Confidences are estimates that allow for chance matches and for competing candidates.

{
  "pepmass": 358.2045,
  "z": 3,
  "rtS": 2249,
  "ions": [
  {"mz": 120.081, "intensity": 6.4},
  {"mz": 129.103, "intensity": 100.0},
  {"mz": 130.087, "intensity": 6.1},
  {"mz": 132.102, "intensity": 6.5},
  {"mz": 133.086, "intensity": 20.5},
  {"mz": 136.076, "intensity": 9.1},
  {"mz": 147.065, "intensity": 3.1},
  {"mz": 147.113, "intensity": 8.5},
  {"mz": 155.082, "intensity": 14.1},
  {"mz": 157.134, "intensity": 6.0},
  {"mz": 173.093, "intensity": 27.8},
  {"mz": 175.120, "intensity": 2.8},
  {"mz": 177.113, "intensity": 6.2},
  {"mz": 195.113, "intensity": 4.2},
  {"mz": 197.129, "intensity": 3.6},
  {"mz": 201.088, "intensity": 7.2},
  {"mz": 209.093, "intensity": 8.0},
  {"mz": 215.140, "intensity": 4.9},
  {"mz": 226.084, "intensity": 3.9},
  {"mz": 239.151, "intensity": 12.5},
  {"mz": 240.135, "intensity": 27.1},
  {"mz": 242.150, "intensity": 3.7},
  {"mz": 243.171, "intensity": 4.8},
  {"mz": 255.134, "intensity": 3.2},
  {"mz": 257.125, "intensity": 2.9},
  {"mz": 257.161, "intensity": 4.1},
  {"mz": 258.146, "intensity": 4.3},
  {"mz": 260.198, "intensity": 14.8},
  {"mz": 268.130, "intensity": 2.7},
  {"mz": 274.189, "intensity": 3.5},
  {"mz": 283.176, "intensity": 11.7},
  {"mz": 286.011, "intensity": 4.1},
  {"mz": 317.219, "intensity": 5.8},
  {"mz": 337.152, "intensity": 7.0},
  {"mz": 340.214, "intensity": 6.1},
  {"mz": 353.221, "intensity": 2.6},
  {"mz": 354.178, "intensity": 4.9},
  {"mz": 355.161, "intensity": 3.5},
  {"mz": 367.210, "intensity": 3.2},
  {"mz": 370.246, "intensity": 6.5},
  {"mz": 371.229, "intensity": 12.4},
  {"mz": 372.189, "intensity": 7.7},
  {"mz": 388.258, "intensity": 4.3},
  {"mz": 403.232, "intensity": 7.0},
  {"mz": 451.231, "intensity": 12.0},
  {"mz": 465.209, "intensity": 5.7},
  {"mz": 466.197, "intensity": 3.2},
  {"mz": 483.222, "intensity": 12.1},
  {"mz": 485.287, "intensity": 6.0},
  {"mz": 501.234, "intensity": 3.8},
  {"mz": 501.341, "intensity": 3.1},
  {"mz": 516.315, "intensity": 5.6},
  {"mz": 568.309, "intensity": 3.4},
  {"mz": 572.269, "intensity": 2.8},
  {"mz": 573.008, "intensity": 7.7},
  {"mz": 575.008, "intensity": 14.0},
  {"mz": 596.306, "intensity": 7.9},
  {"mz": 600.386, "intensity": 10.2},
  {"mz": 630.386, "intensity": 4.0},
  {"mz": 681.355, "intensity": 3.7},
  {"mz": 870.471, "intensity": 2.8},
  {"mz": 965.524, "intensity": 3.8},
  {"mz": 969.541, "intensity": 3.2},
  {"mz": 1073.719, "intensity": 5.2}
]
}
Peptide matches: {"AENKEIQKL": 0.99}
Elemental formula: C46H81N13O16 | Mass error: -0.7 ppm | Bond coverage: 6 of 8 | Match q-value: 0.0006 | Protein match: Anterior gradient protein 2 homolog (AGR2, O95994) | Taxon: Homo sapiens | Observed mass: 1071.592 Da
Interpreted peaks:
132.10 → y1
173.09 → a2
201.09 → b2
243.17 → y2-NH3
260.20 → y2
370.25 → y3-H2O
371.23 → y3-NH3
388.26 → y3
501.34 → y4
572.27 → b5
630.39 → y5

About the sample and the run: organism=Homo sapiens. Sample details: material: lung tumor tissue; clinical group: non-small cell lung carcinoma; extract: MHC class I immunoprecipitation (W6/32), eluted peptides. No protease was added before measurement. The measurements were made on orbitrap.